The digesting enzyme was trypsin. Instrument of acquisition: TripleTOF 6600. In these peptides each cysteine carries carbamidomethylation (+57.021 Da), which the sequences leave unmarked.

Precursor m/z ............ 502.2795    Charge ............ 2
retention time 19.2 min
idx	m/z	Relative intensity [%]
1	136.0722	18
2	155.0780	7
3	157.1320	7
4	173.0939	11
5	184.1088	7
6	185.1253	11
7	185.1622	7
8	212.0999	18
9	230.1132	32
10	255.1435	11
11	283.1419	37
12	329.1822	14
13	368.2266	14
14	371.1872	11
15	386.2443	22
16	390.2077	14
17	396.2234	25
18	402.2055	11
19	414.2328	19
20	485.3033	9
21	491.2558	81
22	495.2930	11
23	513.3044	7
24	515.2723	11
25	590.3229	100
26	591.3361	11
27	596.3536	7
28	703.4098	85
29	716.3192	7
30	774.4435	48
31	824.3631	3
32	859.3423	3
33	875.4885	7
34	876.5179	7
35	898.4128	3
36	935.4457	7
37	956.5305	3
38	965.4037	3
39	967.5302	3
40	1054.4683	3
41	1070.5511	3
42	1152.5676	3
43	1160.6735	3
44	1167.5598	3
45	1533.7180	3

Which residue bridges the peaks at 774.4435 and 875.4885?
The step is 101.0450; threonine (T) has residue mass 101.0477 and matches it.

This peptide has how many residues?
11 residues in total.

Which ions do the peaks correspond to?
390.2077 [y4], 491.2558 [y5 +T], 590.3229 [y6 +V], 703.4098 [y7 +L], 774.4435 [y8 +A], 875.4885 [y9 +T], 230.1132 [b3 +GAT], 414.2328 [b5 +AL], 513.3044 [b6 +V], 212.0999 [b3-H2O], 283.1419 [b4-H2O], 396.2234 [b5-H2O], 495.2930 [b6-H2O], 485.3033 [a6]

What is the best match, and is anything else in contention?
GATALVTGGTR
Match confidence: 99%
Competing matches: none found

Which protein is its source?
Tropinone reductase homolog At5g06060-like (LOC101512650, A0A1S2YDC5), residues 18 to 28.

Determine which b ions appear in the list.
b3, b5 and b6.

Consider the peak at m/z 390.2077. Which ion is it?
m/z 390.2077, ion y4, the last 4 residues (GGTR), charge 1+.